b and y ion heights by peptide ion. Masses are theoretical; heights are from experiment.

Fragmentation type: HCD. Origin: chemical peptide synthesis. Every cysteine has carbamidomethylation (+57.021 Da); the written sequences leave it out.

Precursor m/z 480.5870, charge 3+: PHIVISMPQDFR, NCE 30
mz = 175.119 y = 0.04 assignment = y(1);
mz = 235.119 y = 0.23 assignment = b(2);
mz = 322.187 y = 0.40 assignment = y(2);
mz = 324.197 y = 0.04 assignment = b(6)++;
mz = 331.666 y = 0.66 assignment = y(5)++;
mz = 348.203 y = 0.11 assignment = b(3);
mz = 397.187 y = 0.01 assignment = y(6)++;
mz = 437.214 y = 0.13 assignment = y(3);
mz = 447.271 y = 0.18 assignment = b(4);
mz = 560.355 y = 0.09 assignment = b(5);
mz = 565.273 y = 0.23 assignment = y(4);
mz = 647.388 y = 0.24 assignment = b(6);
mz = 662.326 y = 1.00 assignment = y(5);
mz = 778.428 y = 0.04 assignment = b(7);
mz = 793.366 y = 0.03 assignment = y(6);
mz = 880.398 y = 0.03 assignment = y(7)

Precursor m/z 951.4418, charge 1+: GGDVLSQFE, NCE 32
mz = 148.060 y = 0.33 assignment = y(1);
mz = 230.077 y = 0.77 assignment = b(3);
mz = 295.129 y = 0.97 assignment = y(2);
mz = 329.146 y = 1.00 assignment = b(4);
mz = 423.187 y = 0.10 assignment = y(3);
mz = 442.230 y = 0.47 assignment = b(5);
mz = 510.219 y = 0.11 assignment = y(4);
mz = 529.262 y = 0.21 assignment = b(6);
mz = 657.320 y = 0.05 assignment = b(7);
mz = 804.389 y = 0.07 assignment = b(8)

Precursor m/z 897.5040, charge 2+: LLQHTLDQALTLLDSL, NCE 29
mz = 110.071 y = 0.10 assignment = immonium H;
mz = 132.102 y = 0.19 assignment = y(1);
mz = 219.134 y = 0.64 assignment = y(2);
mz = 227.175 y = 0.22 assignment = b(2);
mz = 334.161 y = 0.23 assignment = y(3);
mz = 447.245 y = 0.28 assignment = y(4);
mz = 475.259 y = 0.14 assignment = b(8)++;
mz = 492.293 y = 0.11 assignment = b(4);
mz = 510.777 y = 0.47 assignment = b(9)++;
mz = 560.329 y = 0.17 assignment = y(5);
mz = 567.319 y = 0.42 assignment = b(10)++;
mz = 593.341 y = 0.32 assignment = b(5);
mz = 617.843 y = 1.00 assignment = b(11)++;
mz = 661.377 y = 0.14 assignment = y(6);
mz = 674.385 y = 0.22 assignment = b(12)++;
mz = 706.425 y = 0.45 assignment = b(6);
mz = 821.452 y = 0.22 assignment = b(7);
mz = 831.957 y = 0.13 assignment = b(15)++;
mz = 949.510 y = 0.63 assignment = b(8);
mz = 1020.547 y = 0.77 assignment = b(9);
mz = 1133.631 y = 0.75 assignment = b(10);
mz = 1234.679 y = 0.64 assignment = b(11);
mz = 1347.763 y = 0.39 assignment = b(12);
mz = 1460.847 y = 0.21 assignment = b(13)

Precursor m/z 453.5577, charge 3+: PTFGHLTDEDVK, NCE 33
mz = 147.113 y = 0.91 assignment = y(1);
mz = 199.108 y = 0.25 assignment = b(2);
mz = 246.181 y = 1.00 assignment = y(2);
mz = 270.632 y = 0.19 assignment = b(5)++;
mz = 303.142 y = 0.03 assignment = y(5)++;
mz = 327.174 y = 0.05 assignment = b(6)++;
mz = 361.208 y = 0.06 assignment = y(3);
mz = 377.698 y = 0.05 assignment = b(7)++;
mz = 403.198 y = 0.04 assignment = b(4);
mz = 435.211 y = 0.15 assignment = b(8)++;
mz = 478.738 y = 0.14 assignment = y(8)++;
mz = 490.251 y = 0.13 assignment = y(4);
mz = 499.733 y = 0.07 assignment = b(9)++;
mz = 507.249 y = 0.18 assignment = y(9)++;
mz = 540.257 y = 0.31 assignment = b(5);
mz = 557.246 y = 0.26 assignment = b(10)++;
mz = 580.783 y = 0.14 assignment = y(10)++;
mz = 605.278 y = 0.15 assignment = y(5);
mz = 631.307 y = 0.26 assignment = y(11)++;
mz = 653.341 y = 0.05 assignment = b(6);
mz = 706.325 y = 0.44 assignment = y(6);
mz = 819.409 y = 0.19 assignment = y(7);
mz = 869.415 y = 0.04 assignment = b(8);
mz = 998.458 y = 0.07 assignment = b(9);
mz = 1013.490 y = 0.09 assignment = y(9);
mz = 1113.485 y = 0.03 assignment = b(10)

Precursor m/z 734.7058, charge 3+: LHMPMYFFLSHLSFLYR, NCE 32
mz = 175.119 y = 0.19 assignment = y(1);
mz = 251.150 y = 1.00 assignment = b(2);
mz = 382.191 y = 0.43 assignment = b(3);
mz = 468.259 y = 0.10 assignment = y(7)++;
mz = 685.367 y = 0.27 assignment = y(5);
mz = 798.451 y = 0.27 assignment = y(6);
mz = 862.437 y = 0.12 assignment = y(13)++;
mz = 910.963 y = 0.40 assignment = y(14)++;
mz = 935.510 y = 0.20 assignment = y(7);
mz = 976.484 y = 0.09 assignment = y(15)++;
mz = 1022.542 y = 0.39 assignment = y(8);
mz = 1067.484 y = 0.09 assignment = b(8);
mz = 1135.626 y = 0.23 assignment = y(9);
mz = 1282.694 y = 0.22 assignment = y(10);
mz = 1429.763 y = 0.17 assignment = y(11)

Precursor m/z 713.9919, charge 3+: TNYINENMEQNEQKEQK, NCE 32
mz = 147.113 y = 0.12 assignment = y(1);
mz = 216.098 y = 1.00 assignment = b(2);
mz = 275.171 y = 0.12 assignment = y(2);
mz = 379.161 y = 0.31 assignment = b(3);
mz = 404.214 y = 0.08 assignment = y(3);
mz = 492.245 y = 0.02 assignment = b(4);
mz = 516.259 y = 0.03 assignment = y(8)++;
mz = 532.309 y = 0.09 assignment = y(4);
mz = 580.781 y = 0.03 assignment = y(9)++;
mz = 646.301 y = 0.07 assignment = y(10)++;
mz = 660.367 y = 0.06 assignment = y(5);
mz = 703.322 y = 0.13 assignment = y(11)++;
mz = 767.844 y = 0.10 assignment = y(12)++;
mz = 789.410 y = 0.07 assignment = y(6);
mz = 824.865 y = 0.50 assignment = y(13)++;
mz = 881.407 y = 0.24 assignment = y(14)++;
mz = 903.453 y = 0.12 assignment = y(7);
mz = 962.939 y = 0.17 assignment = y(15)++;
mz = 997.431 y = 0.03 assignment = b(16)++;
mz = 1031.512 y = 0.09 assignment = y(8);
mz = 1160.554 y = 0.13 assignment = y(9);
mz = 1291.595 y = 0.06 assignment = y(10);
mz = 1405.638 y = 0.05 assignment = y(11);
mz = 1534.680 y = 0.01 assignment = y(12);
mz = 1648.723 y = 0.02 assignment = y(13)

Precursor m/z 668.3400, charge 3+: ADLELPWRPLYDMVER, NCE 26
mz = 175.119 y = 0.01 assignment = y(1);
mz = 187.071 y = 0.03 assignment = b(2);
mz = 300.155 y = 0.07 assignment = b(3);
mz = 429.198 y = 0.12 assignment = b(4);
mz = 511.752 y = 0.01 assignment = y(8)++;
mz = 534.270 y = 0.03 assignment = y(4);
mz = 542.282 y = 0.04 assignment = b(5);
mz = 589.803 y = 0.02 assignment = y(9)++;
mz = 649.297 y = 0.01 assignment = y(5);
mz = 682.843 y = 0.04 assignment = y(10)++;
mz = 731.369 y = 1.00 assignment = y(11)++;
mz = 787.911 y = 0.35 assignment = y(12)++;
mz = 812.361 y = 0.01 assignment = y(6);
mz = 852.432 y = 0.29 assignment = y(13)++;
mz = 908.974 y = 0.10 assignment = y(14)++;
mz = 966.488 y = 0.04 assignment = y(15)++;
mz = 981.515 y = 0.01 assignment = b(8);
mz = 1022.498 y = 0.03 assignment = y(8)

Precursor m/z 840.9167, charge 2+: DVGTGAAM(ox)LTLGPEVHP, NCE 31
mz = 116.071 y = 0.07 assignment = y(1);
mz = 215.103 y = 0.23 assignment = b(2);
mz = 253.130 y = 0.41 assignment = y(2);
mz = 272.124 y = 0.15 assignment = b(3);
mz = 352.198 y = 0.14 assignment = y(3);
mz = 373.172 y = 0.10 assignment = b(4);
mz = 430.193 y = 0.07 assignment = b(5);
mz = 481.241 y = 0.05 assignment = y(4);
mz = 501.230 y = 0.16 assignment = b(6);
mz = 572.267 y = 0.15 assignment = b(7);
mz = 578.293 y = 0.37 assignment = y(5);
mz = 635.315 y = 1.00 assignment = y(6);
mz = 705.358 y = 0.05 assignment = y(14)++;
mz = 719.303 y = 0.09 assignment = b(8);
mz = 733.869 y = 0.06 assignment = y(15)++;
mz = 748.399 y = 0.42 assignment = y(7);
mz = 783.403 y = 0.03 assignment = y(16)++;
mz = 849.446 y = 0.62 assignment = y(8);
mz = 962.531 y = 0.45 assignment = y(9);
mz = 1109.566 y = 0.25 assignment = y(10);
mz = 1180.603 y = 0.34 assignment = y(11);
mz = 1251.640 y = 0.09 assignment = y(12);
mz = 1308.662 y = 0.15 assignment = y(13)

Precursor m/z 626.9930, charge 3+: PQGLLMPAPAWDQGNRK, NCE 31
mz = 147.113 y = 0.14 assignment = y(1);
mz = 226.119 y = 0.39 assignment = b(2);
mz = 283.140 y = 0.16 assignment = b(3);
mz = 301.672 y = 0.07 assignment = y(5)++;
mz = 359.186 y = 0.02 assignment = y(6)++;
mz = 396.224 y = 0.19 assignment = b(4);
mz = 452.225 y = 0.16 assignment = y(7)++;
mz = 474.278 y = 0.10 assignment = y(4);
mz = 487.744 y = 0.03 assignment = y(8)++;
mz = 509.308 y = 0.23 assignment = b(5);
mz = 536.270 y = 1.00 assignment = y(9)++;
mz = 571.789 y = 0.04 assignment = y(10)++;
mz = 602.337 y = 0.24 assignment = y(5);
mz = 620.315 y = 0.78 assignment = y(11)++;
mz = 640.349 y = 0.54 assignment = b(6);
mz = 685.835 y = 0.26 assignment = y(12)++;
mz = 717.364 y = 0.22 assignment = y(6);
mz = 742.377 y = 0.12 assignment = y(13)++;
mz = 798.919 y = 0.03 assignment = y(14)++;
mz = 808.439 y = 0.23 assignment = b(8);
mz = 827.430 y = 0.28 assignment = y(15)++;
mz = 891.459 y = 0.10 assignment = y(16)++;
mz = 903.443 y = 0.23 assignment = y(7);
mz = 974.480 y = 0.12 assignment = y(8);
mz = 976.528 y = 0.06 assignment = b(10);
mz = 1071.533 y = 0.40 assignment = y(9);
mz = 1142.570 y = 0.06 assignment = y(10);
mz = 1239.623 y = 0.29 assignment = y(11);
mz = 1370.663 y = 0.03 assignment = y(12)

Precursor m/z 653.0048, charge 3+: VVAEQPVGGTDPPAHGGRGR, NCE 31
mz = 175.119 y = 0.01 assignment = y(1);
mz = 199.144 y = 0.19 assignment = b(2);
mz = 251.646 y = 0.01 assignment = y(5)++;
mz = 270.181 y = 0.08 assignment = b(3);
mz = 399.224 y = 0.07 assignment = b(4);
mz = 404.220 y = 0.01 assignment = y(8)++;
mz = 452.747 y = 1.00 assignment = y(9)++;
mz = 510.260 y = 0.02 assignment = y(10)++;
mz = 589.295 y = 0.02 assignment = y(12)++;
mz = 617.805 y = 0.10 assignment = y(13)++;
mz = 667.340 y = 0.04 assignment = y(14)++;
mz = 715.866 y = 0.67 assignment = y(15)++;
mz = 779.895 y = 0.08 assignment = y(16)++;
mz = 844.417 y = 0.07 assignment = y(17)++;
mz = 879.935 y = 0.27 assignment = y(18)++;
mz = 904.486 y = 0.37 assignment = y(9);
mz = 929.469 y = 0.03 assignment = y(19)++

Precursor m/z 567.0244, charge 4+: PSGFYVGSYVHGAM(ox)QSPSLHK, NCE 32
mz = 147.113 y = 0.21 assignment = y(1);
mz = 185.092 y = 0.18 assignment = b(2);
mz = 242.114 y = 0.13 assignment = b(3);
mz = 284.172 y = 0.22 assignment = y(2);
mz = 291.174 y = 0.11 assignment = y(5)++;
mz = 389.182 y = 0.34 assignment = b(4);
mz = 397.256 y = 0.04 assignment = y(3);
mz = 484.288 y = 0.09 assignment = y(4);
mz = 538.928 y = 0.03 assignment = y(15)+++;
mz = 552.245 y = 0.82 assignment = b(5);
mz = 581.341 y = 1.00 assignment = y(5);
mz = 597.783 y = 0.04 assignment = b(11)++;
mz = 604.796 y = 0.22 assignment = y(11)++;
mz = 626.293 y = 0.07 assignment = b(12)++;
mz = 626.305 y = 0.07 assignment = y(17)+++;
mz = 651.314 y = 0.11 assignment = b(6);
mz = 654.330 y = 0.09 assignment = y(12)++;
mz = 661.812 y = 0.10 assignment = b(13)++;
mz = 668.373 y = 0.17 assignment = y(6);
mz = 708.335 y = 0.09 assignment = b(7);
mz = 735.330 y = 0.25 assignment = b(14)++;
mz = 779.378 y = 0.17 assignment = y(14)++;
mz = 795.367 y = 0.06 assignment = b(8);
mz = 796.431 y = 0.06 assignment = y(7);
mz = 799.359 y = 0.28 assignment = b(15)++;
mz = 807.888 y = 0.58 assignment = y(15)++;
mz = 857.422 y = 0.15 assignment = y(16)++;
mz = 938.954 y = 0.05 assignment = y(17)++;
mz = 1071.525 y = 0.11 assignment = y(10)

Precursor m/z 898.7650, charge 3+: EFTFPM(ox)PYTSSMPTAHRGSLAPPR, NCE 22
mz = 277.118 y = 0.03 assignment = b(2);
mz = 378.166 y = 0.15 assignment = b(3);
mz = 525.234 y = 0.08 assignment = b(4);
mz = 630.352 y = 0.07 assignment = y(12)++;
mz = 769.323 y = 0.03 assignment = b(6);
mz = 782.904 y = 0.08 assignment = y(15)++;
mz = 833.428 y = 0.08 assignment = y(16)++;
mz = 963.486 y = 0.44 assignment = y(18)++;
mz = 1085.530 y = 1.00 assignment = y(20)++;
mz = 1159.064 y = 0.07 assignment = y(21)++;
mz = 1209.588 y = 0.06 assignment = y(22)++

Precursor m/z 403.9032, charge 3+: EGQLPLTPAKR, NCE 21
mz = 175.119 y = 0.02 assignment = y(1);
mz = 187.071 y = 0.01 assignment = b(2);
mz = 236.156 y = 0.03 assignment = y(4)++;
mz = 286.679 y = 0.03 assignment = y(5)++;
mz = 315.130 y = 0.02 assignment = b(3);
mz = 343.221 y = 0.02 assignment = y(6)++;
mz = 391.748 y = 1.00 assignment = y(7)++;
mz = 428.214 y = 0.01 assignment = b(4);
mz = 448.290 y = 0.14 assignment = y(8)++;
mz = 471.304 y = 0.10 assignment = y(4);
mz = 512.319 y = 0.01 assignment = y(9)++;
mz = 525.267 y = 0.01 assignment = b(5);
mz = 540.830 y = 0.01 assignment = y(10)++;
mz = 572.352 y = 0.09 assignment = y(5);
mz = 638.351 y = 0.01 assignment = b(6);
mz = 685.436 y = 0.03 assignment = y(6);
mz = 782.488 y = 0.02 assignment = y(7)

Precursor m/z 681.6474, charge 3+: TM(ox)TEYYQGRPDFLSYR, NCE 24
mz = 175.119 y = 0.01 assignment = y(1);
mz = 249.090 y = 0.33 assignment = b(2);
mz = 338.182 y = 0.01 assignment = y(2);
mz = 350.138 y = 0.06 assignment = b(3);
mz = 425.214 y = 0.01 assignment = y(3);
mz = 449.227 y = 0.01 assignment = y(7)++;
mz = 479.181 y = 0.04 assignment = b(4);
mz = 527.277 y = 0.01 assignment = y(8)++;
mz = 538.298 y = 0.01 assignment = y(4);
mz = 555.788 y = 0.07 assignment = y(9)++;
mz = 573.748 y = 0.02 assignment = b(9)++;
mz = 619.817 y = 0.07 assignment = y(10)++;
mz = 679.788 y = 0.01 assignment = b(11)++;
mz = 685.367 y = 0.04 assignment = y(5);
mz = 701.349 y = 0.19 assignment = y(11)++;
mz = 782.881 y = 0.27 assignment = y(12)++;
mz = 805.307 y = 0.01 assignment = b(6);
mz = 847.402 y = 0.23 assignment = y(13)++;
mz = 853.380 y = 0.01 assignment = b(14)++;
mz = 897.446 y = 0.04 assignment = y(7);
mz = 897.926 y = 1.00 assignment = y(14)++;
mz = 933.366 y = 0.01 assignment = b(7);
mz = 971.444 y = 0.02 assignment = y(15)++